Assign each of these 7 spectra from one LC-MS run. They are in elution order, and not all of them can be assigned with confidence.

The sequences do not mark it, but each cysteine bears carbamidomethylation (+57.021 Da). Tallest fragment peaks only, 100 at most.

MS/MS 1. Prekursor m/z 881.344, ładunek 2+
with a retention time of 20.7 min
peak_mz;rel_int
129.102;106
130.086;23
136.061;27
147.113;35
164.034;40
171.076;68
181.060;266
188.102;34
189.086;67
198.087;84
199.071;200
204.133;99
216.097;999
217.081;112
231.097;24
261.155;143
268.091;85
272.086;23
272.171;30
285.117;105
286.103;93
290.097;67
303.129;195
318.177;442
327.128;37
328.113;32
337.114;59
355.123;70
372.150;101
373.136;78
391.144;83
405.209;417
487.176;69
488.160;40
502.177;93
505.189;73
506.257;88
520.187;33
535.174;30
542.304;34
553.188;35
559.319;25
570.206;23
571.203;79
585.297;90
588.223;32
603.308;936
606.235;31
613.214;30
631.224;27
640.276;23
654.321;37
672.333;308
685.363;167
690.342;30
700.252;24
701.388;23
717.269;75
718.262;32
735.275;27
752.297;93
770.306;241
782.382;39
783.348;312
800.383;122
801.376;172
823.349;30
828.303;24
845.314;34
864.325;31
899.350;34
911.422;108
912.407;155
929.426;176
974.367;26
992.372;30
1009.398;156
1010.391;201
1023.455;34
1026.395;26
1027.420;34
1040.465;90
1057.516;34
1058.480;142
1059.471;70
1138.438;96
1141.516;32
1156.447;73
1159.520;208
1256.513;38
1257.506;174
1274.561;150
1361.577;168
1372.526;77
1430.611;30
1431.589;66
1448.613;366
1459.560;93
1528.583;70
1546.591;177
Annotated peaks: none
Interpretation: none found
Precursor neutral mass: 1760.673 Da

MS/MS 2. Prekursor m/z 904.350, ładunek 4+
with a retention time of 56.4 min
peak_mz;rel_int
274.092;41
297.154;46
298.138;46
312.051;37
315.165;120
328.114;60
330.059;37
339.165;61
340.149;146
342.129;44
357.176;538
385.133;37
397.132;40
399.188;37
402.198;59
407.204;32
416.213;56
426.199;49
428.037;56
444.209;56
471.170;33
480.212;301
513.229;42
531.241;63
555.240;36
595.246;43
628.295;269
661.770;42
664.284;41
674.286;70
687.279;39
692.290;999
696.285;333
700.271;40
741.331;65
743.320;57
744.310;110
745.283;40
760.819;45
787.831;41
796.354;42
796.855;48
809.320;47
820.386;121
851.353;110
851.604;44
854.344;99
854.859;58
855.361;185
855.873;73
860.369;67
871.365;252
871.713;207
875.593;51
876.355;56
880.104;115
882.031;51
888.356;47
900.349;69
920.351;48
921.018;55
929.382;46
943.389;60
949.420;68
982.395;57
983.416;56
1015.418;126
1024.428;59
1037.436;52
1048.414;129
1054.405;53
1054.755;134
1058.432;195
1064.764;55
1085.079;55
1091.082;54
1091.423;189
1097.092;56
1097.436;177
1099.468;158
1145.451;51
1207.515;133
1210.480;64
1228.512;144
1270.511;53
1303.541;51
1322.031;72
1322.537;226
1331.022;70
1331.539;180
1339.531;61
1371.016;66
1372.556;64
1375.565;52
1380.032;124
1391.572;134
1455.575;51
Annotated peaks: y3-H2O (315.165); b3-H2O (339.165); b3-NH3 (340.149); int(PED) (342.129); b3 (357.176); int(SEGK) (402.198); a4 (416.213); b4-H2O (426.199); b4 (444.209); int(PEDE) (471.170); y4 (480.212); y5-CH4SO (531.241); b5-H2O (555.240); y6-CH4SO (628.295); y11++ (661.770); y6-H2O (674.286); y6 (692.290); y12-H3PO4++ (696.285); y13++ (809.320); y7 (820.386); y15-H3PO4++ (860.369); y15-H2O++ (900.349); y8 (949.420); y10 (1207.515); y11 (1322.537); y24-H3PO4++ (1380.032); y12-H3PO4 (1391.572)
Interpretation: NLESEGKPEDEGS[+79.9663]TEDEAKS[+79.9663]DEEEKPDM[+15.9949]EGK
Estimated probability: 0.65
Close rivals: NLESEGKPEDEGST[+79.9663]EDEAKS[+79.9663]DEEEKPDM[+15.9949]EGK [0.30]
The peaks do not settle the modification site.
Protein's organism: Macaca mulatta
Precursor neutral mass: 3613.371 Da

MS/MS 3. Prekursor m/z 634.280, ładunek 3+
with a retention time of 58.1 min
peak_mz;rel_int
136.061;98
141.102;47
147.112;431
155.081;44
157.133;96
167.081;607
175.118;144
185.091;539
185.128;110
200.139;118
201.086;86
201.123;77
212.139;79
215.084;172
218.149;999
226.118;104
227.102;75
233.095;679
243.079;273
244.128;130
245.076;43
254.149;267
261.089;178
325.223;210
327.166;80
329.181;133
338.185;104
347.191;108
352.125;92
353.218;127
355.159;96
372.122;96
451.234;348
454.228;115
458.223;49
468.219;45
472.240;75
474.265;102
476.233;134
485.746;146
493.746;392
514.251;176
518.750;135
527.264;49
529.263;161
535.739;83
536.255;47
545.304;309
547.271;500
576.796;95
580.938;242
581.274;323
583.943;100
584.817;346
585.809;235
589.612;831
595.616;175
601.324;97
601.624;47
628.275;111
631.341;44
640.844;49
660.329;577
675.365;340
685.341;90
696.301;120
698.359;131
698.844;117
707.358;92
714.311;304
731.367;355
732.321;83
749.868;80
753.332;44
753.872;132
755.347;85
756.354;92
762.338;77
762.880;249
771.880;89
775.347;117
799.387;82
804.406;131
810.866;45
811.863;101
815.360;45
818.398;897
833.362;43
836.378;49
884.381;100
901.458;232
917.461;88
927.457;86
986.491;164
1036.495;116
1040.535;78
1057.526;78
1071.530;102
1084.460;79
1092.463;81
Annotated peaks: y1 (147.112); y2-H2O (200.139); y2-NH3 (201.123); y2 (218.149); a2 (233.095); b2-H2O (243.079); b2 (261.089); y3-H2O (329.181); y6++ (338.185); y3 (347.191); b3-H2O (372.122); y8++ (451.234); y4-H2O (458.223); int(EDKV) (472.240); y4 (476.233); y9-H3PO4++ (485.746); y5-H2O (529.263); y5 (547.271); prec-H3PO4+++ (601.624); prec-H2O+++ (628.275); y6 (675.365); y12++ (698.844); y13-H3PO4++ (707.358); b6-H2O (714.311); b6 (732.321); y13++ (756.354); y14-H3PO4++ (771.880); y7 (804.406); y14-H2O++ (811.863); b7-H2O (815.360); b7 (833.362); y8 (901.458); y10-H3PO4 (1071.530)
Interpretation: EMEDKVTS[+79.9663]PEKAEEAK
Estimated probability: 0.99
Close rivals: -
Formula: C75H126N19O34PS
Share of listed intensity explained: 37%
Precursor neutral mass: 1899.818 Da
Order taken from the database: E1-M2, K5-V6

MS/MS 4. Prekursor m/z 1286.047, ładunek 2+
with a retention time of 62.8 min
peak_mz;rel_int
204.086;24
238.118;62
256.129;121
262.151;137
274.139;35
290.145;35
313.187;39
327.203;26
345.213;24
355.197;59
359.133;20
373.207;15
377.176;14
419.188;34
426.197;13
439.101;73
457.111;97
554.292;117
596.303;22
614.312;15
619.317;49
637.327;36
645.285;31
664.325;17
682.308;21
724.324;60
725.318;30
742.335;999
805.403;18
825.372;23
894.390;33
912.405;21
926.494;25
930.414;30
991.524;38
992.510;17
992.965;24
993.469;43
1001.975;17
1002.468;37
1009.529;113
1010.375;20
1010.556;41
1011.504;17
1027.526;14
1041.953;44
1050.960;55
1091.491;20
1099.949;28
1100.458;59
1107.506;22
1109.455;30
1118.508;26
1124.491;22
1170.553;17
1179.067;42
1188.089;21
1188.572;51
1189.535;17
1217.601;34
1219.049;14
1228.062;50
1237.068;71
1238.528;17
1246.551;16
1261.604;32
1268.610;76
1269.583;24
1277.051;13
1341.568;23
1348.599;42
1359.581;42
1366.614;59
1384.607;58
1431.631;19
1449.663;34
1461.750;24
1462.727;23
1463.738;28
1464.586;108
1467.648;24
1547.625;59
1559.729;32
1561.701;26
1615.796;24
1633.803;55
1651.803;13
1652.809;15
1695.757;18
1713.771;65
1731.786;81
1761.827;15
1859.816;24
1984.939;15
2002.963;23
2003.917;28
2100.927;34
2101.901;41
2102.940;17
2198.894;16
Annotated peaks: b3-H2O (256.129); b3 (274.139); y2 (290.145); int(PSK) (313.187); a4 (345.213); b4-H2O (355.197); b4 (373.207); y3 (419.188); int(PGSPS) (426.197); int(PGSPSK) (554.292); b7-H2O (596.303); b7 (614.312); y5 (645.285); y6-H2O (724.324); y6-NH3 (725.318); y6 (742.335); y7-H3PO4 (825.372); y8-H3PO4 (912.405); b10 (926.494); y16-H3PO4++ (930.414); b11-H3PO4 (1009.529); y8 (1010.375); y19-H3PO4++ (1050.960); y19++ (1099.949); y19++ isotope (1100.458); b11 (1107.506); y9 (1109.455); prec-H3PO4++ (1237.068); prec-H2O++ (1277.051); y12-H3PO4 (1366.614); b15-H3PO4 (1463.738); y12 (1464.586); y13-H3PO4 (1547.625); b15 (1561.701); b17-H3PO4 (1731.786); y16-H3PO4 (1859.816); y19-H3PO4 (2100.927); y19 (2198.894)
Interpretation: ATTVPGSPSKT[+79.9663]PEEVST[+79.9663]PPEEDR
Estimated probability: 0.95
Close rivals: -
Formula: C101H165N27O47P2
Share of listed intensity explained: 56%
Precursor neutral mass: 2570.079 Da
Order taken from the database: A1-T3, P5-S7, P8-K10, P12-E14, S16-T17, P19-E20, D22-R23

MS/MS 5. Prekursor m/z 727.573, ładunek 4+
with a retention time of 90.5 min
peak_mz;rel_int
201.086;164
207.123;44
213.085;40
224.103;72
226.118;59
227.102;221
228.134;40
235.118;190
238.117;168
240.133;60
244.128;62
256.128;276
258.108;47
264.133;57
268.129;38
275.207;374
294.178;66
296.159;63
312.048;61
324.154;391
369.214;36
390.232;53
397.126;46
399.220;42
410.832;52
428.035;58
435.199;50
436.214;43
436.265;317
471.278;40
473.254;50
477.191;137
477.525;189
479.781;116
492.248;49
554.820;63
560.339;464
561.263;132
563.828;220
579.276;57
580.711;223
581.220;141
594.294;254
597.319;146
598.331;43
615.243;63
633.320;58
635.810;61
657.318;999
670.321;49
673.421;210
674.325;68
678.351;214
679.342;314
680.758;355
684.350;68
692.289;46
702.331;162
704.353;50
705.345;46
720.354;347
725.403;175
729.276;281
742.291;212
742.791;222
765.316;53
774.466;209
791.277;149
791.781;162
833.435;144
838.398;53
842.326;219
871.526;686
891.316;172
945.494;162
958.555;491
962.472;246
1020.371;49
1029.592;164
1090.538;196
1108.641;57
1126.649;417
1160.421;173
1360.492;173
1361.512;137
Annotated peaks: b2 (201.086); int(PH-CO) (207.123); int(EP) (227.102); int(PH) (235.118); int(PAS-H2O) (238.117); int(DK) (244.128); int(PAS) (256.128); y2 (275.207); int(PPE) (324.154); int(PTIG) (369.214); y3 (390.232); int(SPTI) (399.220); b4 (435.199); y8++ (436.265); y9++ (479.781); int(PPEPA) (492.248); y11-H2O++ (554.820); y5 (560.339); y11++ (563.828); int(PPEPAS) (579.276); int(PTIGLD) (597.319); y6 (673.421); b13-H3PO4++ (680.758); y14++ (725.403); b14-H3PO4++ (729.276); y7 (774.466); b16-H3PO4++ (842.326); y8 (871.526); b16++ (891.316); y9 (958.555); y10 (1029.592); y11-H2O (1108.641); y11 (1126.649); b13-H3PO4 (1360.492)
Interpretation: AEPHSEDDSHDAS[+79.9663]PPEPASPTIGLDKK
Estimated probability: 0.60
Close rivals: AEPHS[+79.9663]EDDSHDASPPEPASPTIGLDKK [0.25]; AEPHSEDDS[+79.9663]HDASPPEPASPTIGLDKK [0.10]
The peaks do not settle the modification site.
Protein's organism: Macaca mulatta
Precursor neutral mass: 2906.263 Da

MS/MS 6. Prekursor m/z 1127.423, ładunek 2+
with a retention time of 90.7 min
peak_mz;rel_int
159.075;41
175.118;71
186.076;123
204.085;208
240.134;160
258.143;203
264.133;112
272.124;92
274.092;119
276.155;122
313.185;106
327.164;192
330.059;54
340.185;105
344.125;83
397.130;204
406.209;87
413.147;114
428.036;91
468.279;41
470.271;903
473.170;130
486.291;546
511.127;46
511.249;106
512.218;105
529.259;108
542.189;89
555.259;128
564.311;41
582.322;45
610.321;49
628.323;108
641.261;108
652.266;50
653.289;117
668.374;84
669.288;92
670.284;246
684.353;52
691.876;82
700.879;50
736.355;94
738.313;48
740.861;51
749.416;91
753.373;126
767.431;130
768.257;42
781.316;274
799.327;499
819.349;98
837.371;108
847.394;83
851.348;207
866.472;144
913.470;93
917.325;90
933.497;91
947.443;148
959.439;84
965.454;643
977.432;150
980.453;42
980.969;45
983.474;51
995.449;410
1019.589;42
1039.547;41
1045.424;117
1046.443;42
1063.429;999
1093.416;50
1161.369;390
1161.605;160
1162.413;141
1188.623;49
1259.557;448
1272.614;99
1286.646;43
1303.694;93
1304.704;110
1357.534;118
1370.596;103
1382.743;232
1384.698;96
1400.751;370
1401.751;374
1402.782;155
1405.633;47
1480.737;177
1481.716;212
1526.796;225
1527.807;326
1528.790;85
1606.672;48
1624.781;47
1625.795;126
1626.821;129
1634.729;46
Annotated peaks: none
Interpretation: no peptide assigned
Precursor neutral mass: 2252.831 Da

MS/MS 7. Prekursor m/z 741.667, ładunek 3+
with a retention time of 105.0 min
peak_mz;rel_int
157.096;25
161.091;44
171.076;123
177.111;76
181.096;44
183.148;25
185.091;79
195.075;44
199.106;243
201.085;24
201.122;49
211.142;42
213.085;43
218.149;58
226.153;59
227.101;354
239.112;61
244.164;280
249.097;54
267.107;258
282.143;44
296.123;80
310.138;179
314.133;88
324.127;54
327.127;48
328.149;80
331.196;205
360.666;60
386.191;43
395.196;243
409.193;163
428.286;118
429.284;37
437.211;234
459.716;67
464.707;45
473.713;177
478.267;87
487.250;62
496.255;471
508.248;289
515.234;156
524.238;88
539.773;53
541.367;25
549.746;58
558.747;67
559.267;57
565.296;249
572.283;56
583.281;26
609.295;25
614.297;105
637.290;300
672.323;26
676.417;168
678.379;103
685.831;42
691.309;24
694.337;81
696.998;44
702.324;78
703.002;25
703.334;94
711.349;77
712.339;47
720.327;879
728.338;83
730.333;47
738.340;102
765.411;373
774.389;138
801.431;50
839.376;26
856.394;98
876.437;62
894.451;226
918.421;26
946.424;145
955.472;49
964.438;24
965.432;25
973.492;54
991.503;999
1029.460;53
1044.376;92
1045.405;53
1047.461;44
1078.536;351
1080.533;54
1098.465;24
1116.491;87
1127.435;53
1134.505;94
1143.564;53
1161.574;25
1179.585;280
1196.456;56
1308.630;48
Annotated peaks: y3-H2O++ (157.096); int(SP) (185.091); int(PE-CO) (199.106); int(AE) (201.085); int(SL) (201.122); y2-H2O (226.153); int(PE) (227.101); a2 (239.112); y2 (244.164); b2-H2O (249.097); b2 (267.107); int(SPE-H2O) (296.123); int(PET-H2O) (310.138); int(SPE) (314.133); b3 (324.127); int(PET) (328.149); y3 (331.196); b7-H3PO4++ (360.666); b8-H3PO4++ (409.193); b4 (437.211); b9-H3PO4++ (473.713); y4 (478.267); y9-H2O++ (487.250); y9++ (496.255); b5 (508.248); b10-H3PO4++ (524.238); y10++ (539.773); y5 (565.296); a6 (609.295); b6 (637.290); y6 (678.379); y13-H2O++ (694.337); b7-H3PO4 (720.327); y7 (765.411); y8-H2O (876.437); y8 (894.451); b9-H3PO4 (946.424); y9-H2O (973.492); y9 (991.503); b10-H3PO4 (1047.461); y10 (1078.536); b10-H2O (1127.435); b11-H3PO4 (1134.505); y11-H2O (1161.574); y11 (1179.585); y12 (1308.630)
Interpretation: HEGLAET[+79.9663]PETSPESLSFSPK
Estimated probability: 0.99
Close rivals: -
Formula: C93H144N23O38P
Share of listed intensity explained: 70%
Precursor neutral mass: 2221.979 Da
Order taken from the database: H1-E2, T7-P8, P19-K20

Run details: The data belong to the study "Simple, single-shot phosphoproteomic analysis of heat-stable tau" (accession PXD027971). The study covers Macaca mulatta and Rattus norvegicus. Recorded for this sample: material: dorsolateral prefrontal cortex; time: 15.5 years of age; age group: young; extract: heat-stable fraction, TiO2 phosphopeptide enrichment. For digestion, trypsin was used. The instrument was Q Exactive.